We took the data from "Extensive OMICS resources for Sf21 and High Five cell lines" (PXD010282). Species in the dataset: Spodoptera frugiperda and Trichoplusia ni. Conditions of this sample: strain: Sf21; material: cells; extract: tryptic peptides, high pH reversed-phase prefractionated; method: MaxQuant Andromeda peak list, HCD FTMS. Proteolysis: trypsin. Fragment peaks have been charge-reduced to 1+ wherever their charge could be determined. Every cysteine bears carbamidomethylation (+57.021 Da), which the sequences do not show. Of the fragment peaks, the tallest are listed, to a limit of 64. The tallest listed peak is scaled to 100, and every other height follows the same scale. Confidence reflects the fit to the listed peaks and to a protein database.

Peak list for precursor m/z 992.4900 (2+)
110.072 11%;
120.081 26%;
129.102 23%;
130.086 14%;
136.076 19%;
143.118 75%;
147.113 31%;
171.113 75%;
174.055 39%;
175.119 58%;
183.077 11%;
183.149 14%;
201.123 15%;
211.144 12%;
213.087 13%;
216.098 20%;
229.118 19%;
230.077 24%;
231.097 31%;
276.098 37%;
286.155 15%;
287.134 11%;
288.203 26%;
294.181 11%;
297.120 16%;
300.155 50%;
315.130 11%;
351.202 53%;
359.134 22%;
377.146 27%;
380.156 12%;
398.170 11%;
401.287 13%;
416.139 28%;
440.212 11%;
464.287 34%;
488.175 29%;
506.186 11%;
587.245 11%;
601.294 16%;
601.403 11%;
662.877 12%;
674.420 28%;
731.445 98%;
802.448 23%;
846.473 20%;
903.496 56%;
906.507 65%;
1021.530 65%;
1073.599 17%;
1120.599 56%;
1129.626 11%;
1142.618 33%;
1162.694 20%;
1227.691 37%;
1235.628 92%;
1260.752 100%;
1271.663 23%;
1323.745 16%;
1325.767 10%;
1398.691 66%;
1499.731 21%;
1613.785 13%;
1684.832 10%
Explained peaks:
175.119: y1
288.203: y2
401.287: y3
601.403: y5
906.507: y7
1021.530: y8
1120.599: y9
1235.628: y10
1398.691: y11
1499.731: y12
1613.785: y13
171.113: b2
300.155: b3
802.448: y6-NH3
143.118: a2
287.134: internal ANT
297.120: internal EAN-H2O
315.130: internal EAN
136.076: immonium Y
Putative IDs:
1. AVEANTYDVDSW[Dioxidation]SLLIR, fairly confident, 90%
Mods: dioxidation on W12; Monoisotopic mass: 1982.9585 Da; Share of listed intensity explained: 41%; Backbone bonds with an ion: 13 of 16; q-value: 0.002; Order not fixed by the main ion series: A1-V2, S11-W12, S13-L14